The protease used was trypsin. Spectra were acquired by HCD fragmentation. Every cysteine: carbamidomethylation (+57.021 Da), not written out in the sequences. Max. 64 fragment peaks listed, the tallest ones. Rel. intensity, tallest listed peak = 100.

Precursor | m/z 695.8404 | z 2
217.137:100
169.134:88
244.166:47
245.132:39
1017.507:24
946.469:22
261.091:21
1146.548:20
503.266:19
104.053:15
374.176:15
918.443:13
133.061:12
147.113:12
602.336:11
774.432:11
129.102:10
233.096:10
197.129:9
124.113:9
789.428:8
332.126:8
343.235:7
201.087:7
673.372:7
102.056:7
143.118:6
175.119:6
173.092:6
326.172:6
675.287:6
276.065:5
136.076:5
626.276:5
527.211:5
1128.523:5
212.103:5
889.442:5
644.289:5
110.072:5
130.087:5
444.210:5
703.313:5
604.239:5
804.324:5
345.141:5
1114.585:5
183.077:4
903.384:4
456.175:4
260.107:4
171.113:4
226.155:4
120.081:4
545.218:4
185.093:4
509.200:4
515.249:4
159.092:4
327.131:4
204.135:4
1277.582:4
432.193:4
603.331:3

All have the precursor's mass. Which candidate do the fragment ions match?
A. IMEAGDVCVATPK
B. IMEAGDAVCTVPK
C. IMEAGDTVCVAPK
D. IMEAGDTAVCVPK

IMEAGDTAVCVPK, labeled D.

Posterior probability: 99%
Assigned peaks:
a(2): 217.137
VP-CO internal: 169.134
y(2): 244.166
b(2): 245.132
y(10): 1017.507
y(9): 946.469
ME internal: 261.091
y(11): 1146.548
y(4): 503.266
M immonium: 104.053
b(3): 374.176
y(1): 147.113
y(5): 602.336
y(1)-H2O: 129.102
ME-CO internal: 233.096
VP internal: 197.129
MEA internal: 332.126
y(3): 343.235
EA internal: 201.087
y(6): 673.372
E immonium: 102.056
AV-CO internal: 143.118
TA internal: 173.092
y(8): 889.442
y(1)-NH3: 130.087
AGDT internal: 345.141
EA-H2O internal: 183.077
VC internal: 260.107
AV internal: 171.113
y(2)-H2O: 226.155
y(12): 1277.582
TAVC internal: 432.193